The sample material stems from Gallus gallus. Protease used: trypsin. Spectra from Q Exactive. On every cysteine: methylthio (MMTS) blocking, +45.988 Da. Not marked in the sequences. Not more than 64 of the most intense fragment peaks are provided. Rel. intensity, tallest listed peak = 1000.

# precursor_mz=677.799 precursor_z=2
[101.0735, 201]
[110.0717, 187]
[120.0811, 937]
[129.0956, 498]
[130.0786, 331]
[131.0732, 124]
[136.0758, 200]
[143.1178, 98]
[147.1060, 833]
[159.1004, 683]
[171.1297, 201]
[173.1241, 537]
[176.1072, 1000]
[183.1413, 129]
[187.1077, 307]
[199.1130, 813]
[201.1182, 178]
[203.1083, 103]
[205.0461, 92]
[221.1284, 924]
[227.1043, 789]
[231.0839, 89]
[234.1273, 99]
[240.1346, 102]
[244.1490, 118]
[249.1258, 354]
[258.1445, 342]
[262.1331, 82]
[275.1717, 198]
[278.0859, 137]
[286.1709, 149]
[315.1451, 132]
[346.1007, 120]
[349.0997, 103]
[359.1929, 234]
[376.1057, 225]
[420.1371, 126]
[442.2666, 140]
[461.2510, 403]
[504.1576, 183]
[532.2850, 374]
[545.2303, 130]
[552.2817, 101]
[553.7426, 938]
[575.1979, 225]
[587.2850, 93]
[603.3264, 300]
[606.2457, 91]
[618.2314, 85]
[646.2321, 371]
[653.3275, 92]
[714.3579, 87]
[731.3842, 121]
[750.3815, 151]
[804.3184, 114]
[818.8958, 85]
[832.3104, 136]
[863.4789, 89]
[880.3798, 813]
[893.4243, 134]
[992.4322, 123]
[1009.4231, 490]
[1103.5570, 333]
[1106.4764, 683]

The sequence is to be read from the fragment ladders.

The 2+ precursor ion, m/z 677.799, has neutral mass 1353.583 Da.

Stepping through the y ions from the C-terminus, beginning from water plus a proton (19.018):
y2 275.1717: +256.1539 = possibly K + Q
y3 461.2510: +186.0793 = W
y4 532.2850: +71.0340 = A
y5 603.3264: +71.0414 = A
y6 731.3842: +128.0578 = Q
y7 880.3798: +148.9956 = C(+45.99)
y8 1009.4231: +129.0433 = E
y9 1106.4764: +97.0533 = P
MH+ exceeds the last y ion by 248.11, corresponding to possibly F + T

Together the steps give <248.11>PECQAAW<256.1539>, with each open stretch written as its mass.

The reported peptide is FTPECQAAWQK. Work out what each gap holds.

248.11 = FT (calculated 248.116)
256.1539 = QK (calculated 256.154)
The peptide's calculated mass is 1353.585 Da.

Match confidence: 0.99
Assigned peaks: 120.08 -> imm(F) | 221.13 -> a2 | 249.13 -> b2 | 258.14 -> y2-17 | 275.17 -> y2 | 349.10 -> CQA internal | 420.14 -> CQAA internal | 461.25 -> y3 | 504.16 -> PECQ internal | 532.29 -> y4 | 545.23 -> y9-17(2+) | 553.74 -> y9(2+) | 575.20 -> PECQA internal | 603.33 -> y5 | 646.23 -> PECQAA internal | 714.36 -> y6-17 | 731.38 -> y6 | 880.38 -> y7 | 1009.42 -> y8 | 1106.48 -> y9